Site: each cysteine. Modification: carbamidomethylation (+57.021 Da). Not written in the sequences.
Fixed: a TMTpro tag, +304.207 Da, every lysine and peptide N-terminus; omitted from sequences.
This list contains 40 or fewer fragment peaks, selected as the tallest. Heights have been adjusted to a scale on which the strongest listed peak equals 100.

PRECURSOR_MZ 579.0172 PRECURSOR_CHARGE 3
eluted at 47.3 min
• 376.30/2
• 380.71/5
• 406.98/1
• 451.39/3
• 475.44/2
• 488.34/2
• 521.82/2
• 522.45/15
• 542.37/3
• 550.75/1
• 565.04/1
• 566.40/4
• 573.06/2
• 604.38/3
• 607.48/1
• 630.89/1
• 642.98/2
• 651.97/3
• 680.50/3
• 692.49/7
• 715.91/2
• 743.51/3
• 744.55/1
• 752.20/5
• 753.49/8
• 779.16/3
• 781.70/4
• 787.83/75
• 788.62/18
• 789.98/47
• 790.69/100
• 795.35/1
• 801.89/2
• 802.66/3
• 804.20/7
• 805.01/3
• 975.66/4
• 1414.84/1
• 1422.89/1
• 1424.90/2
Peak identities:
| m/z | ion |
|---|---|
| 451.39 | y1 +K |
| 522.45 | y2 +A |
| 692.49 | y4 +GI |
| 975.66 | y7 +PGE |
| 488.34 | y7++ |
| 566.40 | y8++ +R |
| 680.50 | y10++ +VE |
| 376.30 | b1 +A |
| 604.38 | b3 +VE |
| 380.71 | b4++ +R |
| 743.51 | b4-NH3 |
| 573.06 | p-H2O+++ |
| 744.55 | b4-NH3 isotope |
Interpretation: AVERPGEGIAK [probable]
Molecular formula: C64[13C]14H133N17[15N]4O22; Theoretical neutral mass: 1734.0285 Da; Mass error: +0.7 ppm; Matched intensity: 15%; From protein: Phenylacetic acid degradation protein PaaN (paaN, A0A5P2AS75); Location: 274-284; Observed mass: 1734.030 Da; Specificity: one end was not made by the enzyme; Order not shown by the fragments: V2-E3, P5-E7, G8-I9

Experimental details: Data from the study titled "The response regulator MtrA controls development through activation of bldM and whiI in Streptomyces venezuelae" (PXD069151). The sample was prepared from Streptomyces venezuelae. Experimental condition: strain: NRRL B-65442; material: mycelium from agar colonies; time: 5 days; mixed channels: wild type and mtrA deletion, each on MYM agar and R2YE agar; genome: NZ_CP018074.1. The protein sample was treated with trypsin for digestion. Fragmentation by CID; spectra measured on Orbitrap Eclipse. Expect fragment mass errors of up to 0.5 m/z.